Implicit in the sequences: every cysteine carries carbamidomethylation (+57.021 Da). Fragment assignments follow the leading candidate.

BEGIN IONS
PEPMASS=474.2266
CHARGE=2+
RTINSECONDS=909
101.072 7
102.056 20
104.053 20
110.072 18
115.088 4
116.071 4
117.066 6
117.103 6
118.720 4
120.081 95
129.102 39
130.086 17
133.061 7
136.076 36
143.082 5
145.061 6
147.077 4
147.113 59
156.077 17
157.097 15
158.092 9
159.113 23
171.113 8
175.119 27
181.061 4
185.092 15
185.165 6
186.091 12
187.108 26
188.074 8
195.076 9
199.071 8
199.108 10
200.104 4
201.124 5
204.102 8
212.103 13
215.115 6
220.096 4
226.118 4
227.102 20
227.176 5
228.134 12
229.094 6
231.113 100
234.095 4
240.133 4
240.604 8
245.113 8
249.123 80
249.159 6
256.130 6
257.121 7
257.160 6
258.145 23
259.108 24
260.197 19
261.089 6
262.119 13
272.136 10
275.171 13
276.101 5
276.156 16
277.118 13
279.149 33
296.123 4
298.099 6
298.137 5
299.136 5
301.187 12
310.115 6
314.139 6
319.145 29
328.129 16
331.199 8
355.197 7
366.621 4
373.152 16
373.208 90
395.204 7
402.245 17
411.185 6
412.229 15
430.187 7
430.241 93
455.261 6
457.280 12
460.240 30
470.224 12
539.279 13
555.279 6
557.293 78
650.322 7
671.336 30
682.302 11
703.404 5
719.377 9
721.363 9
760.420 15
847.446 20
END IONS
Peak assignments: 102.056 a1, 120.081 imm F, 129.102 y1-H2O, 130.086 y1-NH3, 147.113 y1, 249.123 a2, 258.145 y2-H2O, 259.108 b2-H2O, 276.156 y2, 277.118 b2, 279.149 y5²⁺, 299.136 internal NPS, 355.197 y3-H2O, 373.152 b3-H2O, 373.208 y3, 411.185 internal PSPE, 460.240 y4, 539.279 y5-H2O, 557.293 y5, 671.336 y6
Candidate peptides: {"EFNPSPEK": "99%"}
Modifications: none
Chemical formula: C42H62N10O15
Error: -1.0 ppm
Share of listed intensity explained: 42%
Backbone bonds with an ion: 6 of 7
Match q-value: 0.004
Stretches of unproven order: E1-F2

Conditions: The digest was prepared with trypsin. Mass spectrometer: Q Exactive HF. Fragmentation method: HCD.